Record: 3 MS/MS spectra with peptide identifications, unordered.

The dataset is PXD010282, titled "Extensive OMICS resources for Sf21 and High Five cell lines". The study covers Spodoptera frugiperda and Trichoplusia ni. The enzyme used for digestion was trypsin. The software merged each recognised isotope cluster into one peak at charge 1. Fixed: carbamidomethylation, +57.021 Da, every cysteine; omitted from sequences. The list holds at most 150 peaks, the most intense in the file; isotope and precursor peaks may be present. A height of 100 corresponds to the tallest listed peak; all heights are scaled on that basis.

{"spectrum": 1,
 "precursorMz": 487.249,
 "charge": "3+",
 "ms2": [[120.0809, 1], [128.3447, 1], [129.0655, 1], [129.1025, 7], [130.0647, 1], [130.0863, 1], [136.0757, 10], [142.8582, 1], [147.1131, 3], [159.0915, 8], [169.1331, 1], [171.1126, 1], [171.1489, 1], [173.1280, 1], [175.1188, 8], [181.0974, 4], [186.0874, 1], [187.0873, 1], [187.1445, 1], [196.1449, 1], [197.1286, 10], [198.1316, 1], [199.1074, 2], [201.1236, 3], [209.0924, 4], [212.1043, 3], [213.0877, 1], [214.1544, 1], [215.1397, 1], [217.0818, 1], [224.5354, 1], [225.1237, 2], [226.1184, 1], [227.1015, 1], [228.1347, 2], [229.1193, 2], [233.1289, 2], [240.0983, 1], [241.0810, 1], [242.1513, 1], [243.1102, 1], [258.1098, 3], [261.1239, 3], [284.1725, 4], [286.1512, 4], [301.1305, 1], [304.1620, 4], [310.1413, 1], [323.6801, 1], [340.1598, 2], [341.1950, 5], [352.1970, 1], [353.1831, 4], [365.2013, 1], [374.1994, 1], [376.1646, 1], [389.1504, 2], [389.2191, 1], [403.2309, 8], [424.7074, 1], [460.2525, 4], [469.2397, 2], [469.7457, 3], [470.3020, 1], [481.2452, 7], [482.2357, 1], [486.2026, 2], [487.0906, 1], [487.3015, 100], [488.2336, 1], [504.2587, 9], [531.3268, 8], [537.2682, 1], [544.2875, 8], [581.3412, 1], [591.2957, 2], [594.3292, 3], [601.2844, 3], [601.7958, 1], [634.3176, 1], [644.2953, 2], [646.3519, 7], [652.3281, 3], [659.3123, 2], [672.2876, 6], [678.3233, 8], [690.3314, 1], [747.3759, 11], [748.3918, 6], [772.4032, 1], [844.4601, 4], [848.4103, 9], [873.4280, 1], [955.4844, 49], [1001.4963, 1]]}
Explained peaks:
y1-H2O: 129.1025
y1-NH3: 130.0863
Imm-Y: 136.0757
y1: 147.1131
Imm-W: 159.0915
a2: 214.1544
b2-NH3: 225.1237
b2: 242.1513
y2: 284.1725
y3: 341.1950
b3-H2O: 352.1970
b3-NH3: 353.1831
y7++: 424.7074
y8++: 481.2452
y4: 504.2587
b5-H2O: 594.3292
y10-NH3++: 601.2844
y5: 690.3314
y7: 848.4103
Top candidate: QLQELTGWYGHK (0.99)
Chemical formula: C67H98N18O19; Backbone bonds with an ion: 8 of 11; Order not shown by the fragments: Q1-L2, Q3-E4, T6-G7

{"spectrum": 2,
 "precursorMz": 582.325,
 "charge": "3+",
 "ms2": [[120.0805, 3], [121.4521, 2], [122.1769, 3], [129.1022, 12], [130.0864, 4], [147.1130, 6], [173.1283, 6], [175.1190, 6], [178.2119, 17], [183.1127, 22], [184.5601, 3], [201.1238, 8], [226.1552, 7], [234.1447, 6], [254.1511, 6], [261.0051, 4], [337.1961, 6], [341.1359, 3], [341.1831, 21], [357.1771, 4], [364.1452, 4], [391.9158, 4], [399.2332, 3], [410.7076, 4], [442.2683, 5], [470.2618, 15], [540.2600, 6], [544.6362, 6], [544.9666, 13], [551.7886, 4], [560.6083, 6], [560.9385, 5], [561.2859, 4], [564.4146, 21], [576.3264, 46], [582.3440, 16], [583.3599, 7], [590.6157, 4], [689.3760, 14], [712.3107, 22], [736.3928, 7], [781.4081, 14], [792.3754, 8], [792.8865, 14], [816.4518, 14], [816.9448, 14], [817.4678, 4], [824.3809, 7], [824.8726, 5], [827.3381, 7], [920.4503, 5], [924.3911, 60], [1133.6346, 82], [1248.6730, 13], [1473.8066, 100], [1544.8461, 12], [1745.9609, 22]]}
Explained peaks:
Imm-F: 120.0805
y1-H2O: 129.1022
y1-NH3: 130.0864
y1: 147.1130
a2: 173.1283
b2-H2O: 183.1127
b2: 201.1238
int PK: 226.1552
y2: 234.1447
b3-H2O: 254.1511
int PKD: 341.1831
b11-NH3++: 561.2859
prec-H2O+++: 576.3264
y10: 1133.6346
y13: 1473.8066
y14: 1544.8461
Top candidate: ISAPKDPSADRFILSK (0.90)
Chemical formula: C78H129N21O24; Backbone bonds with an ion: 5 of 15; Order not shown by the fragments: I1-S2, P4-D6, P7-L14

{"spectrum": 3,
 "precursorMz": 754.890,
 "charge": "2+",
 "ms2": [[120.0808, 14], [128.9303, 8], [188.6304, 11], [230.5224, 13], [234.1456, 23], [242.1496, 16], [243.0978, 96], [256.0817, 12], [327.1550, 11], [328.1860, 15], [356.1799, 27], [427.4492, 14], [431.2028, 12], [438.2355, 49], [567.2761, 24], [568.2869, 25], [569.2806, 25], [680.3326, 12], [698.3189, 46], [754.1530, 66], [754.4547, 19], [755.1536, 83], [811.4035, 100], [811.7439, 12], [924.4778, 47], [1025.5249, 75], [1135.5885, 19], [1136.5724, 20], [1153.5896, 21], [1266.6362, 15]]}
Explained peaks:
Imm-F: 120.0808
y2: 234.1456
int IQ: 242.1496
b2: 243.0978
a3: 328.1860
b3: 356.1799
y4: 438.2355
b5-H2O: 567.2761
y10-H2O++: 568.2869
y5: 569.2806
y6: 698.3189
y7: 811.4035
y8: 924.4778
y9: 1025.5249
y10-H2O: 1135.5885
y10-NH3: 1136.5724
y10: 1153.5896
Top candidate: [+42.0106]-AEIQTLIEMGFSK (0.99)
Chemical formula: C67H109N15O22S; Backbone bonds with an ion: 9 of 12; Order not shown by the fragments: A1-E2, G10-F11, S12-K13